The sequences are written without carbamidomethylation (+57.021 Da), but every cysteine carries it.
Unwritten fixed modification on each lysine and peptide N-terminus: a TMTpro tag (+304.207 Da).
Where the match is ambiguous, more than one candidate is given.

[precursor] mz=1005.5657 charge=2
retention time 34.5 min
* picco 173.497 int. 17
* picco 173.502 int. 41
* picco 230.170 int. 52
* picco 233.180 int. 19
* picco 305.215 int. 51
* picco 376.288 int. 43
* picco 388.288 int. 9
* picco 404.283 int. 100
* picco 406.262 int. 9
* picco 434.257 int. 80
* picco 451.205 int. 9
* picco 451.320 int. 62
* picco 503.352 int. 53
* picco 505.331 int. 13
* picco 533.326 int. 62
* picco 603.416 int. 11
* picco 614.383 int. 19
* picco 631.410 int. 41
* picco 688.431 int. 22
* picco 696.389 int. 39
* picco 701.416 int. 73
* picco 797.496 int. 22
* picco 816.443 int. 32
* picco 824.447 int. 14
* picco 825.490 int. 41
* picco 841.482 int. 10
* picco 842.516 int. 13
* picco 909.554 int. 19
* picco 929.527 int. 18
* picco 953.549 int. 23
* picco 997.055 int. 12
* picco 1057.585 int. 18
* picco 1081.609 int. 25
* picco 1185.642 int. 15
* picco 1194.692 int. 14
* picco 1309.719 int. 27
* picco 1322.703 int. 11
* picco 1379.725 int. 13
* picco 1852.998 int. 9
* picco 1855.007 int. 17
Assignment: VVQGHQQLDSYK
Assignment confidence: 0.99
PTMs: only the fixed ones
Formula: C77[13C]14H146N20[15N]4O26
Precursor mass error: -1.1 ppm
Bond coverage: 11 of 11
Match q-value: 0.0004
Observed mass: 2009.117 Da
Order not fixed by the main ion series: none
What each peak is:
b1	404.283
y3	701.416
y1	451.320
b2	503.352
cleaved tag	305.215
a1	376.288
b3	631.410
b5	825.490
y4	816.443
b9	1309.719
b7	1081.609
b6	953.549
b4	688.431
a5	797.496
y2	614.383
y6	1057.585
y5	929.527
y7	1185.642
b8	1194.692
y9	1379.725
prec-NH3++	997.055
y8	1322.703
a3	603.416
internal QGHQ	451.205

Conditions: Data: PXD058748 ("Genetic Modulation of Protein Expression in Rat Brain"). Species: Rattus norvegicus. Experimental condition: material: whole brain. Digested with trypsin. For these measurements the instrument was Orbitrap Fusion and fragmentation was done by HCD.